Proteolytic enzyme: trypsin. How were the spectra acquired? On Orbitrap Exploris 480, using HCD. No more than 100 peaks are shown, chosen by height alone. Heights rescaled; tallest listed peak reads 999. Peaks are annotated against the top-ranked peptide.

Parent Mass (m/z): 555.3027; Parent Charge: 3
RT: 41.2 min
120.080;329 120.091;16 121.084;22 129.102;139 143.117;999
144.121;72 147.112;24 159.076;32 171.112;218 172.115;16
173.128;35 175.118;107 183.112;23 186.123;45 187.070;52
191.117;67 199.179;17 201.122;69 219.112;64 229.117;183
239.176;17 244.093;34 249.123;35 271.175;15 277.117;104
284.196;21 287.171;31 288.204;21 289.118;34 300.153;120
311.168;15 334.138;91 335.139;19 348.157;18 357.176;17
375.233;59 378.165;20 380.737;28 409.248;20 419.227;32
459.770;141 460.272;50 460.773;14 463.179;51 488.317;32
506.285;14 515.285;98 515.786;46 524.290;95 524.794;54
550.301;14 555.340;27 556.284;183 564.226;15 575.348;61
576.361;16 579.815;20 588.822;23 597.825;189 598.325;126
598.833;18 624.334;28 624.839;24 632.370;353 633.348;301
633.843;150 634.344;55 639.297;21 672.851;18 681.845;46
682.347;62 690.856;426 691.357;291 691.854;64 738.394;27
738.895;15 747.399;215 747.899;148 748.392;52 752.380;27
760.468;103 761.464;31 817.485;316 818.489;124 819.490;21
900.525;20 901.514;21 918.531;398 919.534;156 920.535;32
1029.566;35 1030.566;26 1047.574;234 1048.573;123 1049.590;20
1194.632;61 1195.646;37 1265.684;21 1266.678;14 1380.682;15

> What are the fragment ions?
- y1, 175.118
- y2, 288.204
- y3, 375.233
- y4, 488.317
- y5, 575.348
- y6, 632.370
- y7, 760.468
- y7^2, 380.737
- y8, 817.485
- y8^2, 409.248
- y9, 918.531
- y9^2, 459.770
- y10, 1047.574
- y10^2, 524.290
- y11, 1194.632
- y11^2, 597.825
- y12, 1265.684
- y12^2, 633.348
- y13^2, 690.856
- y14^2, 747.399
- b2, 171.112
- b3, 284.196
- y2-NH3, 271.175
- y9-H2O, 900.525
- y9-NH3, 901.514
- y10-H2O, 1029.566
- y10-H2O^2, 515.285
- y11-H2O^2, 588.822
- y12-H2O^2, 624.334
- y13-H2O^2, 681.845
- y13-NH3^2, 682.347
- y14-H2O^2, 738.394
- a2, 143.117
- internal-TG, 159.076
- internal-SI-CO, 173.128
- internal-SI-H2O, 183.112
- internal-GK, 186.123
- internal-DA, 187.070
- internal-AF-CO, 191.117
- internal-SI, 201.122
- internal-AF, 219.112
- internal-ID, 229.117
- internal-FE-CO, 249.123
- internal-FE, 277.117
- internal-TGK, 287.171
- internal-IDA, 300.153
- internal-DAF, 334.138
- internal-FET, 378.165
- internal-DAFE, 463.179
- immonium F, 120.080
- immonium F+i, 121.084
- a2+i, 144.121
- b2+i, 172.115
- internal-DAF+i, 335.139
- y9^2+i, 460.272
- y9^2+2i, 460.773
- y10-H2O^2+i, 515.786
- y10^2+i, 524.794
- y11^2+i, 598.325
- y12-H2O^2+i, 624.839
- y13^2+i, 691.357
- y13^2+2i, 691.854
- y14-H2O^2+i, 738.895
- y14^2+i, 747.899
- y8+i, 818.489
- y8+2i, 819.490
- y9+i, 919.534
- y9+2i, 920.535
- y10-H2O+i, 1030.566
- y10+i, 1048.573
- y11+i, 1195.646
- y12+i, 1266.678

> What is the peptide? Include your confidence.
* GIIDAFETGKGSISIR - confident

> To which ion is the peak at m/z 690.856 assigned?
The ion y13^2 gives the peak at m/z 690.856; it corresponds to the last 13 residues (DAFETGKGSISIR), charge 2+.

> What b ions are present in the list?
b2 and b3.

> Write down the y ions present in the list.
y1, y2, y3, y4, y5, y6, y7, y8, y9, y10, y11, y12, y13 and y14.

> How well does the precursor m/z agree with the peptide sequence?
Taking 555.3053 as the calculated m/z, the error equals -4.7 ppm.